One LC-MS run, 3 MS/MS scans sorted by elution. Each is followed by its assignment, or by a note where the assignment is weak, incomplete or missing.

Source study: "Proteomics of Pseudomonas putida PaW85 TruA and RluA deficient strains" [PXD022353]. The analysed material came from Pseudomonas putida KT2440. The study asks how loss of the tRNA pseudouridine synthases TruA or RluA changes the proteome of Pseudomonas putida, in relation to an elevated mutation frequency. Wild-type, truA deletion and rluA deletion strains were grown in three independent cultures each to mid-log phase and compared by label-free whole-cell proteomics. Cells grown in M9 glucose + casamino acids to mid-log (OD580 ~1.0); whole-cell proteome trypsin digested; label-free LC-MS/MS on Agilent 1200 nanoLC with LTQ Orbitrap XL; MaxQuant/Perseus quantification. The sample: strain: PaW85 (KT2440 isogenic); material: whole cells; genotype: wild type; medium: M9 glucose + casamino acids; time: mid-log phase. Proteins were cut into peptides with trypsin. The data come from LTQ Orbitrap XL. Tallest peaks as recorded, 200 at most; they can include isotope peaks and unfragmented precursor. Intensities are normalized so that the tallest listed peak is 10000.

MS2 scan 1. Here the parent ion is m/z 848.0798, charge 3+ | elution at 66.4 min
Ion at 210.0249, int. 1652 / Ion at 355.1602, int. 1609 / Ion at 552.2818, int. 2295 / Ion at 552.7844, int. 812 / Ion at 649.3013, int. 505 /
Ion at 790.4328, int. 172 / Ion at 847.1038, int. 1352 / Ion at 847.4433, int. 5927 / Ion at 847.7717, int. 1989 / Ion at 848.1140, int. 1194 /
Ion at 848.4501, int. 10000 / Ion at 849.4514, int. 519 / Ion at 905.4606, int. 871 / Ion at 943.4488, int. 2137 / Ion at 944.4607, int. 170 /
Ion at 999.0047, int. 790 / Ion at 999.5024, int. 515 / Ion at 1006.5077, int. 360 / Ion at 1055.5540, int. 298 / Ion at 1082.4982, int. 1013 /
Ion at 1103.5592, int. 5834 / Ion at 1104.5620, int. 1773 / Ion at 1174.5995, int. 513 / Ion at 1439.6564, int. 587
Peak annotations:
m/z 1103.5592: y11
m/z 552.2818: y11++
m/z 943.4488: b9
m/z 1104.5620: y11 iso1
m/z 355.1602: int EQP
m/z 905.4606: y9
m/z 552.7844: y11++ iso1
m/z 1439.6564: b15
m/z 1174.5995: y12
m/z 649.3013: b13++
m/z 1006.5077: y10
m/z 790.4328: y8
m/z 944.4607: b9 iso1
Top hit: AEQSAKAEQPAADAAPTN(deam)GALATTEK, very likely, 90%
Elemental formula: C105H172N30O43 | Bond coverage: 7 of 25 | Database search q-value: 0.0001 | Precursor neutral mass: 2541.218 Da

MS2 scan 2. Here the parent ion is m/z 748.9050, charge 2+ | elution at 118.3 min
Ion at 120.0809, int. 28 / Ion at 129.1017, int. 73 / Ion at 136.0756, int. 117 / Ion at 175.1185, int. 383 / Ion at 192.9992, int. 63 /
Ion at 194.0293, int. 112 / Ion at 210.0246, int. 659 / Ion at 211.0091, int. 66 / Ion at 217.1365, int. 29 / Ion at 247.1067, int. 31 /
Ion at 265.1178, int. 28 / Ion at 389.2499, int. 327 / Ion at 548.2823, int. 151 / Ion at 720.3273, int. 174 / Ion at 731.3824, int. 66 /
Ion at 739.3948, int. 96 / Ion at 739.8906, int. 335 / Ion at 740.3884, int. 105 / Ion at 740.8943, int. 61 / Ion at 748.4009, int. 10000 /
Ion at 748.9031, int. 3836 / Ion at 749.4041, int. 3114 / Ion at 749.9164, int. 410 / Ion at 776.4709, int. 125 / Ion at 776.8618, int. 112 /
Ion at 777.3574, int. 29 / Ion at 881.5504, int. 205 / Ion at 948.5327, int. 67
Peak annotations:
m/z 748.4009: precursor++
m/z 748.9031: precursor++ iso1
m/z 749.4041: precursor++ iso2
m/z 175.1185: y1
m/z 739.8906: precursor-NH3++
m/z 720.3273: b6
m/z 548.2823: b4
m/z 776.4709: y7
m/z 136.0756: immonium Y
m/z 740.3884: precursor-NH3++ iso1
m/z 739.3948: precursor-H2O++
m/z 948.5327: y9
m/z 740.8943: precursor-NH3++ iso2
m/z 120.0809: immonium F
Top hit: YRLDGDKLAAFAR with an M+1 precursor, likely, 75%
Precursor neutral mass: 1495.795 Da (M+1 peak)

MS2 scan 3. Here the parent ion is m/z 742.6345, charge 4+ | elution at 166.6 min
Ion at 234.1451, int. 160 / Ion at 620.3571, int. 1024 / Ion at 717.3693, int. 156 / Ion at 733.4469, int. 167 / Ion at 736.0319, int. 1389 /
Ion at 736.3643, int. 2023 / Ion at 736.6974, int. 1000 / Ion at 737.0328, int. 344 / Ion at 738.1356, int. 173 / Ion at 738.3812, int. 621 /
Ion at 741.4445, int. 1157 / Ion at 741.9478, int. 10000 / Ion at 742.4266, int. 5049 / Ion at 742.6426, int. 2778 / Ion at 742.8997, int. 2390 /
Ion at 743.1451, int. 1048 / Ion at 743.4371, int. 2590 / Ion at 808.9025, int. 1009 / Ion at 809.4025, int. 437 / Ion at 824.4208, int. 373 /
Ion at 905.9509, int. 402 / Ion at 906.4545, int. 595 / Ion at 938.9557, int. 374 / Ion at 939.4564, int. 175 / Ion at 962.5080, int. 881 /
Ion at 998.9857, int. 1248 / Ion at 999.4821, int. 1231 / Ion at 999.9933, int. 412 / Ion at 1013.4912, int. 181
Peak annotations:
m/z 620.3571: y6
m/z 808.9025: b13++
m/z 962.5080: y9
m/z 738.3812: precursor-NH3++++ iso1
m/z 809.4025: b13++ iso1
m/z 938.9557: b15++
m/z 939.4564: b15++ iso1
m/z 738.1356: precursor-NH3++++
m/z 733.4469: y7
m/z 234.1451: y2
m/z 717.3693: y13-H2O++
Top hit: LREYLSETISHWTPYKNDISVTVSK with an M+1 precursor, very likely, 85%
Elemental formula: C134H208N34O42 | Bond coverage: 6 of 24 | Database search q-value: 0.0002 | Precursor neutral mass: 2966.509 Da (M+1 peak)